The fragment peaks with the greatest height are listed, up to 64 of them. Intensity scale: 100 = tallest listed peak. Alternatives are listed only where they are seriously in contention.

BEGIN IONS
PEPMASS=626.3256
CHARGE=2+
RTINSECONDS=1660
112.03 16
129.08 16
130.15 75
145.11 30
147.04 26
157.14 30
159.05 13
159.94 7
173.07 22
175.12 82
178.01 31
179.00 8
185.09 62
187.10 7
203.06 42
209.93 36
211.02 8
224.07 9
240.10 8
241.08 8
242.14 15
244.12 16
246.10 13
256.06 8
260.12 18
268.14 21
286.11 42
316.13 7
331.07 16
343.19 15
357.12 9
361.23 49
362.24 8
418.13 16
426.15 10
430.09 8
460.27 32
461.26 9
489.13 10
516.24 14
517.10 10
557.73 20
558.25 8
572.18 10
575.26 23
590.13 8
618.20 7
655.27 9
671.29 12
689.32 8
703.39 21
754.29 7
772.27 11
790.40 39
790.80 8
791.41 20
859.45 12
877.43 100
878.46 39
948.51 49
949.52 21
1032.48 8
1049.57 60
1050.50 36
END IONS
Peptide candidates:
* TTTASSQDVTLK	near certain
Mods: none
Molecular formula: C51H90N14O22
Bond coverage: 10 of 11
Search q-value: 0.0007
Measured neutral mass: 1250.637 Da
Residues whose order the peaks leave open: none
Fragment annotation:
ion	m/z
y1-18	129.08
y1	147.04
a2	175.12
b2-18	185.09
b2	203.06
y2-18	242.14
y2	260.12
b3-18	286.11
y3-18 or y6-18^2+	343.19
b4-18	357.12
y3	361.23
y3 13C	362.24
y4	460.27
y4 13C	461.26
y5-17	558.25
y5	575.26
y6	703.39
y7	790.40
y8-18	859.45
y8	877.43
y8 13C	878.46
y9	948.51
y9 13C	949.52
y10-17	1032.48
y10	1049.57
y10 13C	1050.50

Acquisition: Protein digestion was performed with trypsin. These are HCD spectra. Expect fragment mass errors of up to 0.5 m/z.